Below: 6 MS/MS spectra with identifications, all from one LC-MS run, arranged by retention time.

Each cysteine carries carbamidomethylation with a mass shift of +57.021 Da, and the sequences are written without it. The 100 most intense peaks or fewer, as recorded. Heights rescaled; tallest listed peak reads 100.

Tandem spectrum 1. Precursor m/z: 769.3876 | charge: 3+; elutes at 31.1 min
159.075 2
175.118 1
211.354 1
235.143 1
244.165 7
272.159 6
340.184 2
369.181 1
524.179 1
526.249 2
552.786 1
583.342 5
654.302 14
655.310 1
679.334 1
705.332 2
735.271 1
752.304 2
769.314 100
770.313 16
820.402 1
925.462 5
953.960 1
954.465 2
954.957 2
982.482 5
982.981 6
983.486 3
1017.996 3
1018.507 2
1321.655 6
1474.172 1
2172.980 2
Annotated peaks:
244.17 → a3
1321.66 → y12
982.98 → y19++ M+1
272.16 → b3
982.48 → y19++
925.46 → y17++
1018.00 → y20++
983.49 → y19++ M+2
954.47 → b20-H2O++
159.08 → b2
953.96 → y18++
Best candidate: SALAGGPDTSKPQSAQGSERPHK, 0.90

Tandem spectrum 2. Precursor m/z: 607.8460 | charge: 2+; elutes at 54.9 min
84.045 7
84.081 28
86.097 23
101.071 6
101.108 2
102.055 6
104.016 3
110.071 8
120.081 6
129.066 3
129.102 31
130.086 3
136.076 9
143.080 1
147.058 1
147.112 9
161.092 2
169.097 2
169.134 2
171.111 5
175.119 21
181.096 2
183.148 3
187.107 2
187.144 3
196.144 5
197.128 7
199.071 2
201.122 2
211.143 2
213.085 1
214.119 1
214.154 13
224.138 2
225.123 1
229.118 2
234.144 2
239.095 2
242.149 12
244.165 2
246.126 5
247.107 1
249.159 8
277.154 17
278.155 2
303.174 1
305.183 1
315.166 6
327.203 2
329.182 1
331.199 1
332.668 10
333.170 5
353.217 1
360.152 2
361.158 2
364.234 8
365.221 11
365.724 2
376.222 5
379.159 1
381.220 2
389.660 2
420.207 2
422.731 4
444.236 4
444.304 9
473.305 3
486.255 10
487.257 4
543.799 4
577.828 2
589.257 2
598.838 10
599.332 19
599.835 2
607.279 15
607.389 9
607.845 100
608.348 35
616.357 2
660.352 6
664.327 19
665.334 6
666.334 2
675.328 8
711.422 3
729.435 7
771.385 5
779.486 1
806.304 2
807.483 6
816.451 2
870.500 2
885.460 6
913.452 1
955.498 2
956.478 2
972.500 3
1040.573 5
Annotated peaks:
607.85 → prec++
608.35 → prec++ M+1
84.08 → Imm-K-NH3
86.10 → Imm-L/I
175.12 → y1
599.33 → b5
365.22 → y6++
486.26 → b4
598.84 → prec-H2O++
444.30 → y3
729.44 → y6
84.05 → Imm-E-H2O
102.06 → Imm-E
1040.57 → b9
771.39 → b7
543.80 → y9++
422.73 → y7++
487.26 → b4 M+1
711.42 → y6-H2O
101.11 → a1
956.48 → y8-NH3
955.50 → y8-H2O
616.36 → y5
365.72 → y6++ M+1
353.22 → b3-H2O
Best candidate: KLEDLGDLRR, 0.98

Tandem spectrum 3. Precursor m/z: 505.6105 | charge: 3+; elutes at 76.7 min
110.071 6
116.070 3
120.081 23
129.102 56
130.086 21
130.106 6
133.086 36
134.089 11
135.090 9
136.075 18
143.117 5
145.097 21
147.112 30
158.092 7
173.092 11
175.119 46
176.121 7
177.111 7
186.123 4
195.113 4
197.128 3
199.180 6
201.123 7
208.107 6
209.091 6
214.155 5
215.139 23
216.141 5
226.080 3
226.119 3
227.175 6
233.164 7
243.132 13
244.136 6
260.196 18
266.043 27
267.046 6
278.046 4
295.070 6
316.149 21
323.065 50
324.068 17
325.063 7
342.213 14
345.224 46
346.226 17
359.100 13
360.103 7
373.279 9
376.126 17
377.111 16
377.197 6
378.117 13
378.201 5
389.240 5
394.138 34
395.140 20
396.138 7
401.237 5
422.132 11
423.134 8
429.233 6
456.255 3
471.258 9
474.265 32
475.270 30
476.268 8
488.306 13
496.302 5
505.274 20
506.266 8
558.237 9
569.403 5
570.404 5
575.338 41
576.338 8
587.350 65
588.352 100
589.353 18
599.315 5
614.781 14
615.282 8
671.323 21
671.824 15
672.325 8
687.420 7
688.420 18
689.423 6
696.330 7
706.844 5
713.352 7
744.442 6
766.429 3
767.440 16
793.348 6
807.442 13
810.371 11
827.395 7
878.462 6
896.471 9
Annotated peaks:
129.10 → y1-H2O
575.34 → y5
147.11 → y1
130.09 → y1-NH3
688.42 → y6
260.20 → y2
342.21 → b3
488.31 → y4
810.37 → b7-NH3
471.26 → b4
373.28 → y3
576.34 → y5 M+1
713.35 → b6
827.40 → b7
696.33 → b6-NH3
130.11 → y1-H2O M+1
689.42 → y6 M+1
599.32 → b5
226.12 → b2-NH3
Best candidate: KNVEQNNLSDLIK, 0.99

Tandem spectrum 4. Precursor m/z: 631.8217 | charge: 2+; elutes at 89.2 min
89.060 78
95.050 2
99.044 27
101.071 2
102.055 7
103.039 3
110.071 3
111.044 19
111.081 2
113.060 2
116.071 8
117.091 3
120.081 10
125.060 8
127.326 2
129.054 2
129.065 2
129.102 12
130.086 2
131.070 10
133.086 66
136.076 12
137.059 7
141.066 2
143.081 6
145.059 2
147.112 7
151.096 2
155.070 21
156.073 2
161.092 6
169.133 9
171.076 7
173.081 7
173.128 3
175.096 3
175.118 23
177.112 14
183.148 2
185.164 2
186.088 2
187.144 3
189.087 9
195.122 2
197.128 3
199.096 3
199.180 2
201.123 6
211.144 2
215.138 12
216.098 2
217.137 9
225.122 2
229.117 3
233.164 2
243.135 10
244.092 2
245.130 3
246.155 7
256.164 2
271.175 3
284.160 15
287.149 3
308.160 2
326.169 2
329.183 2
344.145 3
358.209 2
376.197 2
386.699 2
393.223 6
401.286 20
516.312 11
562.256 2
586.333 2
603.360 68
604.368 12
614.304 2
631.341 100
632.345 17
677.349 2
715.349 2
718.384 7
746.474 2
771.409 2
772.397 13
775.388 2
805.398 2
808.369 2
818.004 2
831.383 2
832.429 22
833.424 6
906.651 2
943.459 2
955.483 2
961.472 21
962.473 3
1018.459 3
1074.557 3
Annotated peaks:
832.43 → b7
961.47 → y7
284.16 → b3-H2O
129.10 → y1-H2O
189.09 → b2
147.11 → y1
171.08 → b2-H2O
161.09 → a2
1074.56 → y8
110.07 → Imm-H
962.47 → y7 M+1
130.09 → y1-NH3
Best candidate: TSLNCKKHM[+15.9949]K, 0.90

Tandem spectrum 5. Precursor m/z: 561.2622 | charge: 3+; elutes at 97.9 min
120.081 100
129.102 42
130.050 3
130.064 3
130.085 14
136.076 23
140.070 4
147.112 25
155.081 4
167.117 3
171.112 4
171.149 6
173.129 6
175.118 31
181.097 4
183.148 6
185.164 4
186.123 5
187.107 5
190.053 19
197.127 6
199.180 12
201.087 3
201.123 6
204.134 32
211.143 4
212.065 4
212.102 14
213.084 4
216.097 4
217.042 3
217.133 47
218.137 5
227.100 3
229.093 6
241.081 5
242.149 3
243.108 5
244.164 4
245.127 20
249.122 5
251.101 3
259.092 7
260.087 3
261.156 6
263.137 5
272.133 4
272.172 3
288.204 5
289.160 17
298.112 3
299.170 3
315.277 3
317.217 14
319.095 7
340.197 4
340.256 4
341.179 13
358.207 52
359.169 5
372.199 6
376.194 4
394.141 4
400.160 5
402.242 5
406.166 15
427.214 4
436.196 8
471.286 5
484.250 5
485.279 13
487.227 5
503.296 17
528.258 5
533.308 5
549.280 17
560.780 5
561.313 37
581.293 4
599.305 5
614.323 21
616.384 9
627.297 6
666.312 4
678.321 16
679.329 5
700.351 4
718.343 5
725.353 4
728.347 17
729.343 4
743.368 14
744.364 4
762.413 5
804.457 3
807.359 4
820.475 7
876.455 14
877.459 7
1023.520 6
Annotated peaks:
120.08 → Imm-F
175.12 → y1
614.32 → y5-CH4SO
728.35 → b7
549.28 → y4
289.16 → y2
678.32 → y5
743.37 → y6-CH4SO
485.28 → y4-CH4SO
436.20 → y3
372.20 → y3-CH4SO
627.30 → PLSEAE internal
599.31 → b6
679.33 → y5 M+1
528.26 → b5
700.35 → a7
807.36 → y6
581.29 → b6-H2O
171.11 → a2
181.10 → b2-H2O
427.21 → PLSE internal
272.13 → y2-NH3
Best candidate: TPLSEAEFEEIM[+15.9949]NR, 0.99

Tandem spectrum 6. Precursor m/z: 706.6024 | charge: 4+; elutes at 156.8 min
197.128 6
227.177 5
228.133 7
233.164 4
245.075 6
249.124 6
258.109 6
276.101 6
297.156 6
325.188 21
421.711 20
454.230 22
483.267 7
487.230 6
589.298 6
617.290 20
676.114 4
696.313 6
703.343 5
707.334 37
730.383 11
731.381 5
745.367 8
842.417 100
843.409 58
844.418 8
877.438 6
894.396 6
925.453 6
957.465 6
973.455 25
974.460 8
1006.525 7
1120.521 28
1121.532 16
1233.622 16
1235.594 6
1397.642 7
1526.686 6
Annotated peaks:
842.42 → y7
843.41 → b8-H2O
1120.52 → y9
973.46 → y8
454.23 → PVQE internal
325.19 → PVQ internal
617.29 → PVQEY internal
421.71 → y7++
1233.62 → y10
1121.53 → y9 M+1
745.37 → y6
974.46 → y8 M+1
844.42 → b8-H2O M+1
228.13 → b2
483.27 → y4
297.16 → b3-H2O
249.12 → y6+++
696.31 → PFDQAH internal
925.45 → y15++
258.11 → QE internal
276.10 → M[+15.9949]Q internal
487.23 → y8++
957.47 → b9-NH3
197.13 → PV internal
703.34 → b6
Best candidate: LNSIM[+15.9949]QASLPVQEYLFMPFDQAHK, 0.90

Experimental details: The sample derives from Mus musculus. The study asks how Anks3 mediates cilia-dependent polycystin signaling in the kidney. Anks3 was immunoprecipitated from primary kidney cell cultures of an inducible Pkd1 conditional mouse line, with (Pkd1 knockout) or without (wild type) in vitro doxycycline induction, three mice each. The Anks3 interactors and phosphorylation changes were compared by label-free proteomics. Sample conditions: strain: Pkd1 flox/flox; Pax8rtTA; TetOCre; material: primary kidney cell culture; extract: anti-Anks3 immunoprecipitate, 75 kDa gel band. The proteins were cleaved with trypsin. Run on Q Exactive Plus.